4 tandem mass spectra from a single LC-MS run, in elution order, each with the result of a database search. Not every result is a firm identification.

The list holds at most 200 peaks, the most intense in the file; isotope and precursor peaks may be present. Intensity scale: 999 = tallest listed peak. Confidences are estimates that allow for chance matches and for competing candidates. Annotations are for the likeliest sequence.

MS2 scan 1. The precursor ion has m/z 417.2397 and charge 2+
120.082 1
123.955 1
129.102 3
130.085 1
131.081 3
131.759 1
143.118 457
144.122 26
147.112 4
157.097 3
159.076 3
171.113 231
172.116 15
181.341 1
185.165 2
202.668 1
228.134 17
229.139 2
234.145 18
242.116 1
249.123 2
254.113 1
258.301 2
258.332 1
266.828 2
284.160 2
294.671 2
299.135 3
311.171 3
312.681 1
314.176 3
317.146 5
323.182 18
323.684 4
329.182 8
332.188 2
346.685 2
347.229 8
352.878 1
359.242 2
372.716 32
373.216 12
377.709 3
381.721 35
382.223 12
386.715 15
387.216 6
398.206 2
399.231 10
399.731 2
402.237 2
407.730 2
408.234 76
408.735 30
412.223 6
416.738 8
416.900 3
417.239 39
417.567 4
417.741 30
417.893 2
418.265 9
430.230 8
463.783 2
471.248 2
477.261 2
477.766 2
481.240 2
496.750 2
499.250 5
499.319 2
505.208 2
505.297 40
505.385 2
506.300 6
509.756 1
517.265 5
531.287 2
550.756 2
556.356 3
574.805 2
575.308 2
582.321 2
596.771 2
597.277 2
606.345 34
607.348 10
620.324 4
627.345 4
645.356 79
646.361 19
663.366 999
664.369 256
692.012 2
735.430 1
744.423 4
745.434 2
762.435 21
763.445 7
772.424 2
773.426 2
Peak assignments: y1 +K = 147.112, y2 +S = 234.145, y3 +L = 347.229, y5 +SA = 505.297, y6 +T = 606.345, y7 +G = 663.366, y7^2 = 332.188, y8 +V = 762.435, y8^2 = 381.721, b2 +AV = 171.113, b3 +G = 228.134, b4 +T = 329.182, y1-H2O = 129.102, y1-NH3 = 130.085, y6-H2O^2 = 294.671, y7-H2O = 645.356, y7-H2O^2 = 323.182, y8-H2O = 744.423, y8-H2O^2 = 372.716, b4-H2O = 311.171, b5-H2O = 398.206, b7-H2O = 582.321, a2 = 143.118, prec-H2O^2 = 408.234, prec^2 = 417.239, internal-GT-CO = 131.081, internal-VG = 157.097, internal-GT = 159.076, internal-GTSA = 317.146, a2 isotope = 144.122, b2 isotope = 172.116, b3 isotope = 229.139, y7-H2O^2 isotope = 323.684, y8-H2O^2 isotope = 373.216, y8^2 isotope = 382.223, prec-H2O^2 isotope = 408.735, prec^2 isotope = 417.741, y5 isotope = 506.300, y6 isotope = 607.348, y7-H2O isotope = 646.361, y7 isotope = 664.369, y8 isotope = 763.445
Best hit: AVGTSALSK (confidence 99%)
Molecular formula: C35H64N10O13
Mass error: -0.7 ppm
Matched intensity: 94%
Bonds covered: 7 of 8
Precursor neutral mass: 832.465 Da
Order taken from the database: S5-A6

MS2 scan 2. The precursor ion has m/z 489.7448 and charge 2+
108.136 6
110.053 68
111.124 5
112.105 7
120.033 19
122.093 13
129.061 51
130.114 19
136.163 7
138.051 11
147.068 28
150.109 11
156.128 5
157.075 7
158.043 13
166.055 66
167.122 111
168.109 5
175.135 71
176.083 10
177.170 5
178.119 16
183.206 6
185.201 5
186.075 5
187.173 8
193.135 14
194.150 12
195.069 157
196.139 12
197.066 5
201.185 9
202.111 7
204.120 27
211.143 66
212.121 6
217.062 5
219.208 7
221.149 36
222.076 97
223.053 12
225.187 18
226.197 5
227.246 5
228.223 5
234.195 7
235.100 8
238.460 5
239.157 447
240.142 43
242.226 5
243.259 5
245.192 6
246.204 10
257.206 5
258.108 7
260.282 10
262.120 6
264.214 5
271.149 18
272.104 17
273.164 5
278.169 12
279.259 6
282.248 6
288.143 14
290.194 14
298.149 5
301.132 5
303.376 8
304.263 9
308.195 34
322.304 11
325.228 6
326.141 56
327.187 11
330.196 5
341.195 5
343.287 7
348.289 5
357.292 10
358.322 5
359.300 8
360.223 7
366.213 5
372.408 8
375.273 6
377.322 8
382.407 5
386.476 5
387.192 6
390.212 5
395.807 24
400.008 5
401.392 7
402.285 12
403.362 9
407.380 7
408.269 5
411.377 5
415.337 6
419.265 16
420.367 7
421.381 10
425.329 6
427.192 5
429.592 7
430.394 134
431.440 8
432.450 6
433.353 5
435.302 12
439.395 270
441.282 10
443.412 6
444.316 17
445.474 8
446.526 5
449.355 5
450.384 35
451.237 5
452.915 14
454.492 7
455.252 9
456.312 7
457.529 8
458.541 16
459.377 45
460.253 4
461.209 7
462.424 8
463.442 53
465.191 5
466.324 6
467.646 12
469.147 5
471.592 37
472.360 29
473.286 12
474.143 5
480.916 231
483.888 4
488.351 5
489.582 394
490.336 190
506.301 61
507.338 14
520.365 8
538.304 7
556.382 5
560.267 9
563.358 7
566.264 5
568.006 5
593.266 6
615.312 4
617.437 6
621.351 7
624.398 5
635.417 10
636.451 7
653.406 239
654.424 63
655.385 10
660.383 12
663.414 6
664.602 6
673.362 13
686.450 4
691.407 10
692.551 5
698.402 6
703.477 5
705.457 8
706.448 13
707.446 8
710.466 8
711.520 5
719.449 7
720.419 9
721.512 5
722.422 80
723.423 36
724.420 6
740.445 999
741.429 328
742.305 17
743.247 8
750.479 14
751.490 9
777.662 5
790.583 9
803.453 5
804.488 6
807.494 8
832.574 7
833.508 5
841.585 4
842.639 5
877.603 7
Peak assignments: b3 +THS = 326.141, a3 = 298.149
Best hit: THSFSMLR (confidence 60%)
Precursor neutral mass: 977.475 Da

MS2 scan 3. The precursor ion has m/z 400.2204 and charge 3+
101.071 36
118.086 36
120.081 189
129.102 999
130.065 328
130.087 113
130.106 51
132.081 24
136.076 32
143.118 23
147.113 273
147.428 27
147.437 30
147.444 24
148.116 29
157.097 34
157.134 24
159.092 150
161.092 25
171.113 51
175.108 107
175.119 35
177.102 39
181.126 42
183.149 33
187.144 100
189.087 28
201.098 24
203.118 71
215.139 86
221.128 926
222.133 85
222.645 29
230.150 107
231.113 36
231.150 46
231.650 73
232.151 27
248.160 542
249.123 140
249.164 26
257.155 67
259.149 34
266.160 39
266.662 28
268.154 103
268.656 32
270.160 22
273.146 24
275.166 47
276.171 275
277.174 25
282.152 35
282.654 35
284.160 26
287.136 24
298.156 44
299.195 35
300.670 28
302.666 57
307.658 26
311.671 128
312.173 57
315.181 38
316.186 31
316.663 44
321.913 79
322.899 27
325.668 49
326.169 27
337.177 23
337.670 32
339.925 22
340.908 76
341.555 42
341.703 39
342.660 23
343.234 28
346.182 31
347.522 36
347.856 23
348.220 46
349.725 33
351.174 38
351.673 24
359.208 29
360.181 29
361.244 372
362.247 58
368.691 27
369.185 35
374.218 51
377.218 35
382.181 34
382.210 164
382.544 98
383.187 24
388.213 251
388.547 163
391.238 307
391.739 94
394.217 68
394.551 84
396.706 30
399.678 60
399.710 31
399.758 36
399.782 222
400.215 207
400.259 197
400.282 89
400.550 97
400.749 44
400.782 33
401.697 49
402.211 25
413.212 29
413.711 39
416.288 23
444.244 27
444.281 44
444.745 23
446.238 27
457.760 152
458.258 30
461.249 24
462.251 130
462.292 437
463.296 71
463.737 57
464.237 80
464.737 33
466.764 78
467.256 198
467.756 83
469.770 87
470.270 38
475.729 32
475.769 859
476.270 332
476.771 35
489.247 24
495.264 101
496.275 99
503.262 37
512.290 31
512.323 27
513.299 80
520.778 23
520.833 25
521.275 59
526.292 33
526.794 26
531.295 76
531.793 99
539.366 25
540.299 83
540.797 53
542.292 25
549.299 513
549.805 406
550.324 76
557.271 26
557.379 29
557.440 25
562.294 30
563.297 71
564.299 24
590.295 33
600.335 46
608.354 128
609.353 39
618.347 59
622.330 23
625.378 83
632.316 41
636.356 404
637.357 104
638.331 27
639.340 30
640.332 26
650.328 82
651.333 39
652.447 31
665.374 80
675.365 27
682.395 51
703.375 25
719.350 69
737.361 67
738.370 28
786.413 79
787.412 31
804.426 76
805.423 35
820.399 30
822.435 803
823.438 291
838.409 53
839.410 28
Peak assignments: y1 +K = 147.113, y2 +T = 248.160, y3 +L = 361.244, y3^2 = 181.126, y4 +T = 462.292, y4^2 = 231.650, y5^2 +S = 275.166, y6 +S = 636.356, y7 +W = 822.435, y8^2 +K = 475.769, y9^2 +F = 549.299, b2 +TF = 249.123, b3 +K = 377.218, b4 +W = 563.297, b4^2 = 282.152, b5 +S = 650.328, b5^2 = 325.668, b6 +S = 737.361, b6^2 = 369.185, b7 +T = 838.409, y1-H2O = 129.102, y1-NH3 = 130.087, y2-H2O = 230.150, y3-H2O = 343.234, y4-H2O = 444.281, y4-H2O^2 = 222.645, y5-H2O^2 = 266.160, y6-H2O = 618.347, y7-H2O = 804.426, y8-H2O^2 = 466.764, y8-NH3^2 = 467.256, y9-H2O^2 = 540.299, b2-H2O = 231.113, b3-H2O = 359.208, b4-H2O^2 = 273.146, b5-H2O = 632.316, b5-H2O^2 = 316.663, b6-H2O = 719.350, b6-H2O^2 = 360.181, b7-H2O = 820.399, a2 = 221.128, a5 = 622.330, prec-H2O^3 = 394.217, internal-ST-CO = 161.092, internal-TL-CO = 187.144, internal-ST = 189.087, internal-TL = 215.139, internal-FK = 276.171, internal-KW = 315.181, internal-TLT = 316.186, internal-KWS = 402.211, internal-FKW = 462.251, internal-KWSS = 489.247, Imm-F = 120.081, Imm-W = 159.092, y1-H2O isotope = 130.106, a2 isotope = 222.133, y4^2 isotope = 232.151, y2 isotope = 249.164, y5-H2O^2 isotope = 266.662, internal-FK isotope = 277.174, b5^2 isotope = 326.169, y3 isotope = 362.247, prec-H2O^3 isotope = 394.551, y4 isotope = 463.296, y8-NH3^2 isotope = 467.756, y8^2 isotope = 476.270, y8^2 2nd isotope = 476.771, y9-H2O^2 isotope = 540.797, y9^2 isotope = 549.805, b4 isotope = 564.299, y6 isotope = 637.357, b5 isotope = 651.333, b6 isotope = 738.370, y7-H2O isotope = 805.423, y7 isotope = 823.438, b7 isotope = 839.410
Best hit: TFKWSSTLTK (confidence 99%)
Molecular formula: C56H87N13O16
Mass error: -0.0 ppm
Matched intensity: 61%
Bonds covered: 9 of 9
Precursor neutral mass: 1197.639 Da
Order taken from the database: none

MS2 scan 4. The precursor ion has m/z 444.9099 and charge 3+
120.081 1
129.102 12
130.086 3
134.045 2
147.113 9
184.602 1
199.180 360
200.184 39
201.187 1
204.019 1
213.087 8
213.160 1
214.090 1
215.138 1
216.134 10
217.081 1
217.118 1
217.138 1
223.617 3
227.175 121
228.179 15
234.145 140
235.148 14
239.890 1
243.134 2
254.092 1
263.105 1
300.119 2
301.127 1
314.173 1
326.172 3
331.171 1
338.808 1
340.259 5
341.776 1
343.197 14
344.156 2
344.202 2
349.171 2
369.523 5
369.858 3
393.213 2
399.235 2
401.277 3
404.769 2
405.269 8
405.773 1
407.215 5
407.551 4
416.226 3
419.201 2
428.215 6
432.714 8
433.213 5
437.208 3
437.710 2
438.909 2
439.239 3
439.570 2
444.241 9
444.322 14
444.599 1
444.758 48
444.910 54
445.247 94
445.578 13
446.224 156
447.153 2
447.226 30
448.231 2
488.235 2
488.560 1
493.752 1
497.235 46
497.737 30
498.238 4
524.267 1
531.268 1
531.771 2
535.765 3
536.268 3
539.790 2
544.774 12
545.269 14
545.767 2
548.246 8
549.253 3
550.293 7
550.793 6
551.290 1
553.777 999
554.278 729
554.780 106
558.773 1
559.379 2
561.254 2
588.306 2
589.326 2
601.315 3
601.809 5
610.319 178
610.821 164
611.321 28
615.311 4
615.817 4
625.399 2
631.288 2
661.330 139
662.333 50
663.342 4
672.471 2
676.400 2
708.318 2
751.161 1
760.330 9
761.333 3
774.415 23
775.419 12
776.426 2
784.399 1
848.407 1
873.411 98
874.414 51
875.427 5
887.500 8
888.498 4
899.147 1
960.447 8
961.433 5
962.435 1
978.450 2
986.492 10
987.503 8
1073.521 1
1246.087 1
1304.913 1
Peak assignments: y1 +K = 147.113, y2 +S = 234.145, y3 +D = 349.171, y4^2 +P = 223.617, y5 +D = 561.254, y6 +F = 708.318, y7^2 +R = 432.714, y8^2 +E = 497.235, y9^2 +L = 553.777, y9^3 = 369.523, y10^2 +I = 610.319, y10^3 = 407.215, b2 +LI = 227.175, b3 +L = 340.259, b5 +ER = 625.399, b7 +FD = 887.500, b9^2 +PD = 550.293, y1-H2O = 129.102, y1-NH3 = 130.086, y2-H2O = 216.134, y2-NH3 = 217.118, y4-H2O = 428.215, y8-H2O^2 = 488.235, y9-H2O^2 = 544.774, y9-NH3^2 = 545.269, y10-H2O^2 = 601.315, y10-NH3^2 = 601.809, a2 = 199.180, prec-H2O^3 = 438.909, prec^3 = 444.910, internal-DP = 213.087, internal-LE-CO = 215.138, internal-LE = 243.134, internal-FD = 263.105, internal-PDS = 300.119, internal-LER = 399.235, internal-RFD = 419.201, internal-ERFD = 548.246, Imm-F = 120.081, a2 isotope = 200.184, a2 2nd isotope = 201.187, internal-DP isotope = 214.090, y2-H2O isotope = 217.138, b2 isotope = 228.179, y2 isotope = 235.148, y9^3 isotope = 369.858, y10^3 isotope = 407.551, y7^2 isotope = 433.213, prec-H2O^3 isotope = 439.239, prec-H2O^3 2nd isotope = 439.570, y8^2 isotope = 497.737, y8^2 2nd isotope = 498.238, y9-NH3^2 isotope = 545.767, internal-ERFD isotope = 549.253, b9^2 isotope = 550.793, b9^2 2nd isotope = 551.290, y9^2 isotope = 554.278, y9^2 2nd isotope = 554.780, y10^2 isotope = 610.821, y10^2 2nd isotope = 611.321, b7 isotope = 888.498
Best hit: LILERFDPDSK (confidence 90%)
Molecular formula: C60H97N15O19
Mass error: -0.5 ppm
Matched intensity: 78%
Bonds covered: 10 of 10
Precursor neutral mass: 1331.708 Da
Order taken from the database: none

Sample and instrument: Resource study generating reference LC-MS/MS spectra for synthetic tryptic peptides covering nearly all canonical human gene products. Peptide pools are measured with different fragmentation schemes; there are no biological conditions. The sample: run type: standard. Precursors were fragmented using HCD. Sample: chemically synthesised peptides.